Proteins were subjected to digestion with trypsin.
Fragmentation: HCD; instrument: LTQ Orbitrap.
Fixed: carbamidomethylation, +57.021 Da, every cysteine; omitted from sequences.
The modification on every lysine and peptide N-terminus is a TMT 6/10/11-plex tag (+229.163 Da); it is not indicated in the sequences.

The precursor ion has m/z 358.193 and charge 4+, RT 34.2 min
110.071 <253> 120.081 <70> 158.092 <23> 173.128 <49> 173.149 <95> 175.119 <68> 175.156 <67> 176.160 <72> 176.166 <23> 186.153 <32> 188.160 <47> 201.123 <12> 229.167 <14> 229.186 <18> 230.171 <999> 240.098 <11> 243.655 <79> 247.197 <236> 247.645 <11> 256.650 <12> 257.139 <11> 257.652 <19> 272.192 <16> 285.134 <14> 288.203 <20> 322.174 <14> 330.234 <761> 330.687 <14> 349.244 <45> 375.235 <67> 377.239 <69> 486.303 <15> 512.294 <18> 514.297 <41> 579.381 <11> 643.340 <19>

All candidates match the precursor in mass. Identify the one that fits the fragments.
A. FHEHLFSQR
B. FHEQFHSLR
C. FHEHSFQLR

(B)
The b and y ion matches total 6 for A, 10 for B and 7 for C.

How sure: 99%
Interpreted peaks:
- 230.171: intact tag
- 110.071: imm(H)
- 120.081: imm(F)
- 377.239: b(1)
- 175.119: y(1)
- 375.235: y(3)
- 349.244: a(1)
- 514.297: b(2)
- 158.092: y(1)-NH3
- 288.203: y(2)
- 257.652: b(2) 2+
- 643.340: b(3)
- 512.294: y(4)
- 486.303: a(2)
- 322.174: b(3) 2+
- 256.650: y(4) 2+
- 247.645: y(4)-H2O 2+